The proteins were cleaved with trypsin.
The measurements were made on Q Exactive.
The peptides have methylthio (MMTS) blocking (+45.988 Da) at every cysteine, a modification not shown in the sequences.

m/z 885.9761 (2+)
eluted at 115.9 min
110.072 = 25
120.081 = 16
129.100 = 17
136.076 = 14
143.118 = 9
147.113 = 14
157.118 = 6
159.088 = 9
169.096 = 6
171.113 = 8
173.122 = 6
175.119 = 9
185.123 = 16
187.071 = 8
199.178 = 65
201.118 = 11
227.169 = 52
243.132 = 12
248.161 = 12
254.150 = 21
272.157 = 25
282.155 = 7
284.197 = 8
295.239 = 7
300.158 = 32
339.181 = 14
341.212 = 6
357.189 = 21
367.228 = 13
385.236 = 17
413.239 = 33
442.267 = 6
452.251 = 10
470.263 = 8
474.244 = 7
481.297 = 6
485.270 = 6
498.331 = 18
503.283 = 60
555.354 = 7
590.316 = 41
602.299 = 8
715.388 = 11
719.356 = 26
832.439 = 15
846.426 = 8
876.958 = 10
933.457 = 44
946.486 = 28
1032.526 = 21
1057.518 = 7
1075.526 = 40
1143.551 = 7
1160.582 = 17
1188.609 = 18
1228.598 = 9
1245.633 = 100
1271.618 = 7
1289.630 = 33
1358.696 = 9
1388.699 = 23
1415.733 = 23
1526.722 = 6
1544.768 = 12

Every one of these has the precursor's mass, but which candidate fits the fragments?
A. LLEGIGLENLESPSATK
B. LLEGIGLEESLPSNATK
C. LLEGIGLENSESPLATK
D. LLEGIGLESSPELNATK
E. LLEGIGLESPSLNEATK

Answer: A

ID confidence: confident, 99%
Peak annotations: 147.113 = y1; 248.161 = y2; 503.283 = y5; 590.316 = y6; 719.356 = y7; 832.439 = y8; 946.486 = y9; 1075.526 = y10; 1188.609 = y11; 1245.633 = y12; 1415.733 = y14; 1544.768 = y15; 413.239 = b4; 485.270 = y5-H2O; 1057.518 = y10-H2O; 1228.598 = y12-NH3; 199.178 = a2; 143.118 = int. GI-CO; 171.113 = int. GI; 187.071 = int. EG; 243.132 = int. LE; 284.197 = int. IGL; 470.263 = int. LENL